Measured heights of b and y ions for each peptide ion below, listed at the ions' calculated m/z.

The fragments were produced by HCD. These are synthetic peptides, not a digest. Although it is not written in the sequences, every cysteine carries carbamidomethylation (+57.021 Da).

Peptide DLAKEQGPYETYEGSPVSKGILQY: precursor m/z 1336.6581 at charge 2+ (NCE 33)
* ion at 182.081, 3 "y_1"
* ion at 229.118, 64 "b_2"
* ion at 300.155, 43 "b_3"
* ion at 310.140, 34 "y_2"
* ion at 423.224, 24 "y_3"
* ion at 428.250, 29 "b_4"
* ion at 557.293, 100 "b_5"
* ion at 593.329, 9 "y_5"
* ion at 685.352, 89 "b_6"
* ion at 721.424, 50 "y_6"
* ion at 742.373, 49 "b_7"
* ion at 808.456, 78 "y_7"
* ion at 907.525, 4 "y_8"
* ion at 976.450, 9 "b_18++"
* ion at 1002.489, 18 "b_9"
* ion at 1004.578, 72 "y_9"
* ion at 1069.008, 24 "b_20++"
* ion at 1091.609, 12 "y_10"
* ion at 1125.550, 23 "b_21++"
* ion at 1131.532, 26 "b_10"
* ion at 1148.631, 26 "y_11"
* ion at 1182.092, 8 "b_22++"
* ion at 1187.084, 7 "y_21++"
* ion at 1222.603, 8 "y_22++"
* ion at 1232.579, 16 "b_11"
* ion at 1277.674, 10 "y_12"
* ion at 1279.145, 6 "y_23++"
* ion at 1395.643, 10 "b_12"
* ion at 1440.737, 6 "y_13"
* ion at 1524.685, 6 "b_13"
* ion at 1541.785, 5 "y_14"

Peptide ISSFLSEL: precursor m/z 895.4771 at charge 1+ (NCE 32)
* ion at 132.102, 3 "y_1"
* ion at 201.123, 45 "b_2"
* ion at 288.155, 24 "b_3"
* ion at 435.224, 100 "b_4"
* ion at 461.261, 13 "y_4"
* ion at 548.308, 16 "b_5"
* ion at 608.329, 4 "y_5"
* ion at 635.340, 4 "b_6"
* ion at 764.383, 9 "b_7"
* ion at 782.393, 3 "y_7"

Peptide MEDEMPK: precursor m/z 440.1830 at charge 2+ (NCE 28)
* ion at 147.113, 11 "y_1"
* ion at 244.166, 67 "y_2"
* ion at 261.090, 23 "b_2"
* ion at 375.206, 12 "y_3"
* ion at 376.117, 7 "b_3"
* ion at 504.249, 14 "y_4"
* ion at 505.160, 5 "b_4"
* ion at 619.276, 85 "y_5"
* ion at 636.200, 2 "b_5"
* ion at 748.318, 100 "y_6"

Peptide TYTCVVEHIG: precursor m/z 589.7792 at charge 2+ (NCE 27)
* ion at 189.123, 7 "y_2"
* ion at 265.118, 42 "b_2"
* ion at 326.182, 14 "y_3"
* ion at 366.166, 12 "b_3"
* ion at 407.200, 6 "y_7++"
* ion at 455.225, 14 "y_4"
* ion at 457.724, 16 "y_8++"
* ion at 539.255, 4 "y_9++"
* ion at 554.293, 26 "y_5"
* ion at 625.265, 4 "b_5"
* ion at 653.362, 28 "y_6"
* ion at 813.392, 31 "y_7"
* ion at 914.440, 100 "y_8"

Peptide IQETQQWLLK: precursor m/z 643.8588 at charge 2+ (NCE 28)
* ion at 147.113, 17 "y_1"
* ion at 242.150, 32 "b_2"
* ion at 260.197, 14 "y_2"
* ion at 371.193, 7 "b_3"
* ion at 373.281, 9 "y_3"
* ion at 559.360, 11 "y_4"
* ion at 587.317, 5 "y_9++"
* ion at 687.419, 12 "y_5"
* ion at 815.477, 11 "y_6"
* ion at 916.525, 30 "y_7"
* ion at 1027.521, 10 "b_8"
* ion at 1045.568, 100 "y_8"
* ion at 1173.626, 13 "y_9"

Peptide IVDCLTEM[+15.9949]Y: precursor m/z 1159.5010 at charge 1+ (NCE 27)
* ion at 182.081, 4 "y_1"
* ion at 213.160, 18 "b_2"
* ion at 328.187, 26 "b_3"
* ion at 329.117, 91 "y_2"
* ion at 458.159, 33 "y_3"
* ion at 488.217, 100 "b_4"
* ion at 559.207, 58 "y_4"
* ion at 601.301, 43 "b_5"
* ion at 672.291, 31 "y_5"
* ion at 702.349, 44 "b_6"
* ion at 831.392, 54 "b_7"
* ion at 832.322, 20 "y_6"
* ion at 947.349, 11 "y_7"
* ion at 978.427, 31 "b_8"
* ion at 1046.417, 2 "y_8"

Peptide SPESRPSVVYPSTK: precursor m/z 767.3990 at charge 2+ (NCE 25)
* ion at 147.113, 11 "y_1"
* ion at 185.092, 1 "b_2"
* ion at 248.160, 17 "y_2"
* ion at 314.135, 2 "b_3"
* ion at 335.193, 4 "y_3"
* ion at 432.245, 100 "y_4"
* ion at 470.248, 3 "b_9++"
* ion at 551.780, 6 "b_10++"
* ion at 557.268, 11 "b_5"
* ion at 595.309, 26 "y_5"
* ion at 600.306, 5 "b_11++"
* ion at 610.835, 38 "y_11++"
* ion at 643.822, 2 "b_12++"
* ion at 675.357, 8 "y_12++"
* ion at 723.883, 3 "y_13++"
* ion at 840.421, 8 "b_8"
* ion at 939.489, 34 "b_9"
* ion at 977.530, 14 "y_9"
* ion at 1102.553, 94 "b_10"
* ion at 1220.663, 2 "y_11"
* ion at 1286.638, 12 "b_12"
* ion at 1387.685, 6 "b_13"

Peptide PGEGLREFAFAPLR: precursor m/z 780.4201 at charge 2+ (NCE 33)
* ion at 155.081, 9 "b_2"
* ion at 175.119, 74 "y_1"
* ion at 284.124, 11 "b_3"
* ion at 288.203, 3 "y_2"
* ion at 341.146, 10 "b_4"
* ion at 370.190, 2 "b_7++"
* ion at 385.256, 20 "y_3"
* ion at 443.725, 3 "b_8++"
* ion at 454.230, 5 "b_5"
* ion at 456.293, 12 "y_4"
* ion at 479.243, 10 "b_9++"
* ion at 552.777, 8 "b_10++"
* ion at 553.809, 4 "y_9++"
* ion at 588.296, 8 "b_11++"
* ion at 603.361, 11 "y_5"
* ion at 610.331, 11 "b_6"
* ion at 636.822, 6 "b_12++"
* ion at 638.862, 100 "y_11++"
* ion at 674.398, 13 "y_6"
* ion at 703.383, 7 "y_12++"
* ion at 731.894, 6 "y_13++"
* ion at 739.373, 8 "b_7"
* ion at 821.467, 26 "y_7"
* ion at 886.442, 3 "b_8"
* ion at 950.509, 26 "y_8"
* ion at 957.479, 13 "b_9"
* ion at 1104.547, 15 "b_10"
* ion at 1175.584, 45 "b_11"
* ion at 1385.721, 14 "b_13"

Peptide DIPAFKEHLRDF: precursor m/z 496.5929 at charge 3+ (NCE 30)
* ion at 166.086, 6 "y_1"
* ion at 229.118, 8 "b_2"
* ion at 344.182, 2 "y_5++"
* ion at 437.214, 3 "y_3"
* ion at 472.751, 6 "y_7++"
* ion at 546.285, 22 "y_8++"
* ion at 550.298, 5 "y_4"
* ion at 581.804, 29 "y_9++"
* ion at 630.330, 100 "y_10++"
* ion at 687.357, 8 "y_5"
* ion at 816.400, 9 "y_6"
* ion at 944.495, 5 "y_7"
* ion at 1091.563, 3 "y_8"
* ion at 1162.600, 1 "y_9"

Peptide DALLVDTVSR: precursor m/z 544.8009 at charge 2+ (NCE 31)
* ion at 175.119, 3 "y_1"
* ion at 187.071, 34 "b_2"
* ion at 262.151, 3 "y_2"
* ion at 300.155, 65 "b_3"
* ion at 361.219, 2 "y_3"
* ion at 395.227, 2 "y_7++"
* ion at 413.239, 14 "b_4"
* ion at 462.267, 23 "y_4"
* ion at 512.308, 1 "b_5"
* ion at 577.294, 53 "y_5"
* ion at 676.362, 100 "y_6"
* ion at 789.446, 64 "y_7"
* ion at 902.531, 10 "y_8"

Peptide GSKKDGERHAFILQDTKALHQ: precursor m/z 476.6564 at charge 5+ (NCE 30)
* ion at 145.061, 4 "b_2"
* ion at 147.076, 92 "y_1"
* ion at 258.642, 9 "b_5++"
* ion at 273.156, 2 "b_3"
* ion at 284.135, 48 "y_2"
* ion at 298.679, 15 "y_5++"
* ion at 332.505, 8 "b_9+++"
* ion at 349.203, 100 "y_6++"
* ion at 351.861, 1 "y_9+++"
* ion at 356.184, 15 "b_10+++"
* ion at 397.219, 12 "y_3"
* ion at 401.251, 4 "b_4"
* ion at 405.207, 20 "b_11+++"
* ion at 406.717, 7 "y_7++"
* ion at 429.725, 3 "b_8++"
* ion at 438.579, 1 "y_11+++"
* ion at 442.902, 11 "b_12+++"
* ion at 468.257, 57 "y_4"
* ion at 470.746, 17 "y_8++"
* ion at 480.597, 7 "b_13+++"
* ion at 498.254, 31 "b_9++"
* ion at 516.278, 12 "b_5"
* ion at 527.288, 47 "y_9++"
* ion at 533.773, 59 "b_10++"
* ion at 561.625, 14 "b_15+++"
* ion at 573.299, 2 "b_6"
* ion at 583.830, 16 "y_10++"
* ion at 595.308, 2 "b_16+++"
* ion at 596.352, 13 "y_5"
* ion at 607.307, 92 "b_11++"
* ion at 621.999, 3 "y_16+++"
* ion at 638.006, 3 "b_17+++"
* ion at 657.364, 7 "y_11++"
* ion at 660.341, 3 "y_17+++"
* ion at 661.685, 7 "b_18+++"
* ion at 663.849, 66 "b_12++"
* ion at 697.399, 7 "y_6"
* ion at 699.380, 5 "b_19+++"
* ion at 703.040, 4 "y_18+++"
* ion at 720.391, 28 "b_13++"
* ion at 784.421, 4 "b_14++"
* ion at 812.426, 12 "y_7"
* ion at 841.934, 5 "b_15++"
* ion at 858.443, 1 "b_8"
* ion at 892.458, 4 "b_16++"
* ion at 940.485, 4 "y_8"
* ion at 1053.569, 2 "y_9"

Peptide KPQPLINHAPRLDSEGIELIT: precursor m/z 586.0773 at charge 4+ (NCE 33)
* ion at 120.066, 95 "y_1"
* ion at 226.155, 4 "b_2"
* ion at 233.150, 21 "y_2"
* ion at 354.214, 9 "b_3"
* ion at 464.772, 16 "b_8++"
* ion at 500.290, 19 "b_9++"
* ion at 523.295, 1 "b_14+++"
* ion at 564.350, 3 "b_5"
* ion at 566.309, 5 "b_15+++"
* ion at 585.316, 50 "b_16+++"
* ion at 623.011, 11 "b_17+++"
* ion at 623.338, 13 "y_11++"
* ion at 663.365, 1 "y_18+++"
* ion at 666.025, 46 "b_18+++"
* ion at 677.434, 3 "b_6"
* ion at 703.720, 3 "b_19+++"
* ion at 740.923, 7 "b_13++"
* ion at 741.415, 6 "b_20+++"
* ion at 784.439, 2 "b_14++"
* ion at 791.477, 4 "b_7"
* ion at 848.960, 7 "b_15++"
* ion at 877.471, 100 "b_16++"
* ion at 934.013, 45 "b_17++"
* ion at 998.534, 87 "b_18++"
* ion at 1055.076, 11 "b_19++"